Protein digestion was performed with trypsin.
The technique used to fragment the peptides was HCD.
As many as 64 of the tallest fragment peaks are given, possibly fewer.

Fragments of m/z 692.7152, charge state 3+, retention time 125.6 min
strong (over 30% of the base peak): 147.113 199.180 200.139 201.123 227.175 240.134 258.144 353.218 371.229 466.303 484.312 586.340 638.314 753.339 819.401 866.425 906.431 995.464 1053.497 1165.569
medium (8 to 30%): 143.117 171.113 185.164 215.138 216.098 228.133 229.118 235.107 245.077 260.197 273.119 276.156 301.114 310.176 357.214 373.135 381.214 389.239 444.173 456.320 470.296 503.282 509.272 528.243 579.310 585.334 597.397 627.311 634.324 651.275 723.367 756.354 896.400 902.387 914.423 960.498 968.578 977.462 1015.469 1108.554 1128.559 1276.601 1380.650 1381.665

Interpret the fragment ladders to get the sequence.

For precursor m/z 692.7152 and charge 3+: neutral mass 2075.124 Da.

y ladder, starting at 19.018 for water plus a proton, read from the C-terminus:
y1 147.113: +128.095 = K
y2 310.176: +163.063 = Y
y3 381.214: +71.038 = A
y4 509.272: +128.058 = Q
y5 638.314: +129.042 = E
y6 753.339: +115.025 = D
y7 866.425: +113.086 = L/I
y8 995.464: +129.039 = E
y9 1108.554: +113.090 = L/I
y10 1165.569: +57.015 = G
y12 1380.650: +215.081 = possibly N + T, or Q + S
Spacing between the final y ion and MH+: 695.48 = an open gap

In the b series, reading runs from the N-terminus and begins at a proton (1.007):
b2 227.175: +226.168 = a gap consistent with L/I + L/I
b4 371.229: +144.054 = possibly G + S
b5 484.312: +113.083 = L/I
b6 597.397: +113.085 = L/I
b? 968.578: +371.181 = an open gap

From b 597.397, y 1380.650 and the neutral mass: 99.09 = V

So far the sequence reads (226.168 Da)(144.054 Da)LLV(215.081 Da)GLELDEQAYK, with masses in place of the unread parts. Any L could be I.

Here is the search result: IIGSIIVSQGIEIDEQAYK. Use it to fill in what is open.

226.168: II, 226.168 by calculation
144.054: GS, 144.053 by calculation
215.081: SQ, 215.091 by calculation
The peptide's calculated mass is 2075.115 Da.

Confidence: almost certain
Fragment matches: 143.117 -> internal IG-CO, 147.113 -> y1, 171.113 -> internal IG, 199.180 -> a2, 201.123 -> internal SI, 216.098 -> internal SQ, 227.175 -> b2, 229.118 -> internal ID, 235.107 -> internal AY, 245.077 -> internal DE, 273.119 -> internal SQG, 310.176 -> y2, 353.218 -> b4-H2O, 371.229 -> b4, 373.135 -> internal DEQ, 381.214 -> y3, 444.173 -> internal DEQA, 456.320 -> a5, 466.303 -> b5-H2O, 484.312 -> b5, 509.272 -> y4, 597.397 -> b6, 638.314 -> y5, 753.339 -> y6, 866.425 -> y7, 968.578 -> b10, 977.462 -> y8-H2O, 995.464 -> y8, 1108.554 -> y9, 1165.569 -> y10, 1276.601 -> y11-NH3, 1380.650 -> y12, 1381.665 -> y12 M+1
Probably co-isolated: SAVEDERDIILLNSFDIK, charge 3, m/z 693.03; its peaks: 258.144 -> b3, 260.197 -> y2, 723.367 -> y6, 902.387 -> b8, 1015.469 -> b9, 1128.559 -> b10